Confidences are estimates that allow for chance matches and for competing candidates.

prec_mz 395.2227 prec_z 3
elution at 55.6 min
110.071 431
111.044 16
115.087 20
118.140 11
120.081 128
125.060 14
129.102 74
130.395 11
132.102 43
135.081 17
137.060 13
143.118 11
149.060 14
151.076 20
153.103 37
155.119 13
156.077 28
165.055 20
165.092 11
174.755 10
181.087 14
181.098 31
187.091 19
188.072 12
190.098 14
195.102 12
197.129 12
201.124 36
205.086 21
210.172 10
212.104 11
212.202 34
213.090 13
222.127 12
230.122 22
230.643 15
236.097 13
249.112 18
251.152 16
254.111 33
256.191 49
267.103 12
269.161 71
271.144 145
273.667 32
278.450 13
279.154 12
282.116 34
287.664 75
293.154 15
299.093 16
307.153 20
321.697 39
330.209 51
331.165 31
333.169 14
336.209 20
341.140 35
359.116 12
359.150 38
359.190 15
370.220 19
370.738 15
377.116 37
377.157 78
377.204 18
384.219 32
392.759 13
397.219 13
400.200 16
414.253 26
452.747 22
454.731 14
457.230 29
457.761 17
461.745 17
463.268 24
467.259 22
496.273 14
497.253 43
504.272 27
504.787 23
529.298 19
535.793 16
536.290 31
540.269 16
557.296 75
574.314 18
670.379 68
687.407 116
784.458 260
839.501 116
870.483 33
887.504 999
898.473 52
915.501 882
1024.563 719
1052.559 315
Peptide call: FRRNLPMHL - 0.99
Modified residues: none
Matched intensity: 69%
Cleavages seen: 6 of 8
Protein: NFX1-type zinc finger-containing protein 1 (ZNFX1, Q9P2E3)
Location: 703-711
Order not shown by the fragments: F1-R3
Marked peaks: a7 (887.504), b7 (915.501), a8 (1024.563), imm. H (110.071), b8 (1052.559), b6 (784.458), imm. F (120.081), b5 (687.407), b4-NH3 (557.296), b4++ (287.664), y2 (269.161), b5-NH3 (670.379), b7-NH3 (898.473), y1 (132.102), y4 (497.253), b6-NH3++ (384.219), y2-H2O (251.152), y3 (400.200), b3++ (230.643), b3-NH3++ (222.127), b4-NH3++ (279.154)

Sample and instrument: Material from Homo sapiens was analysed. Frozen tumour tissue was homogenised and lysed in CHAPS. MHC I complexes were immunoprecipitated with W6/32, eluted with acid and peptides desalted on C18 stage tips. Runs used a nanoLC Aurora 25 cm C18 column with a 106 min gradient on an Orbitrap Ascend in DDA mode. The sample: material: primary tumor tissue (large intestine); clinical group: colorectal adenocarcinoma; extract: HLA class I peptides (W6/32 immunoprecipitation). Data were acquired on peptides that had not been treated with a protease. The instrument was Orbitrap Ascend.